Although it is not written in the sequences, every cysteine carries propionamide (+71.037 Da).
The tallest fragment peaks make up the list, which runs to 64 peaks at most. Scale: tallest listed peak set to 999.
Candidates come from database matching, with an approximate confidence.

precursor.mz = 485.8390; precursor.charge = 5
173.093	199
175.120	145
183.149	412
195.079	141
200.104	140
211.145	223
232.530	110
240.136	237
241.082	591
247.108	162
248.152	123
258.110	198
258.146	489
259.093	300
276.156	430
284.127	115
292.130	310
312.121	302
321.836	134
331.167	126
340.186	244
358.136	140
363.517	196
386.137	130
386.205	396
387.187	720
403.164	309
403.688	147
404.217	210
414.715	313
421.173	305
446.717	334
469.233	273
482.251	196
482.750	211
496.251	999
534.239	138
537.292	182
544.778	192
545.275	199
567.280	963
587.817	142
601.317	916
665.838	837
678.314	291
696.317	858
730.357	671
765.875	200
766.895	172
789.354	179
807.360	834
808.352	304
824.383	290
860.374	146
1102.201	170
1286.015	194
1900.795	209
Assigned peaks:
* 276.156 = y2 +EK
* 404.217 = y3 +Q
* 567.280 = y4 +Y
* 696.317 = y5 +E
* 824.383 = y6 +Q
* 537.292 = b4
* 446.717 = b7++ +HAM[Oxidation]
* 496.251 = b8++ +V
* 331.167 = b8+++
* 544.778 = b9++ +P
* 363.517 = b9+++
* 601.317 = b10++ +L
* 665.838 = b11++ +E
* 730.357 = b12++ +E
* 765.875 = b13++ +A
* 258.146 = y2-H2O
* 386.205 = y3-H2O
* 387.187 = y3-NH3
* 678.314 = y5-H2O
* 807.360 = y6-NH3
* 403.688 = y6-H2O++
* 248.152 = b2-H2O
* 183.149 = int. PL-CO
* 200.104 = int. AQ
* 211.145 = int. PL
* 241.082 = int. EE-H2O
* 258.110 = int. QE
* 259.093 = int. EE
* 292.130 = int. YQ
* 340.186 = int. PLE
* 403.164 = int. QEY-H2O
* 421.173 = int. QEY
* 469.233 = int. PLEE
* 545.275 = b9++ iso1
Putative peptide: KHRDHAM[Oxidation]VPLEEAAQEYQEK (0.99)
PTMs: oxidation on M7 | Formula: C103H161N31O35S | Bonds covered: 13 of 19 | Protein match: E3 ubiquitin-protein ligase TRIM21 (TRIM21, P19474) | Order not fixed by the main ion series: K1-D4, H5-M7, E19-K20

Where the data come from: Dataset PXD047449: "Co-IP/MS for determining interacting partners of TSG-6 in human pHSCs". Sample organism: Homo sapiens. The sample: material: primary hepatic stellate cells; treatment: vehicle (PBS); time: 2 h; extract: anti-His tag co-immunoprecipitation. Proteolysis: trypsin. The spectra come from Orbitrap Fusion, and fragmentation was by HCD.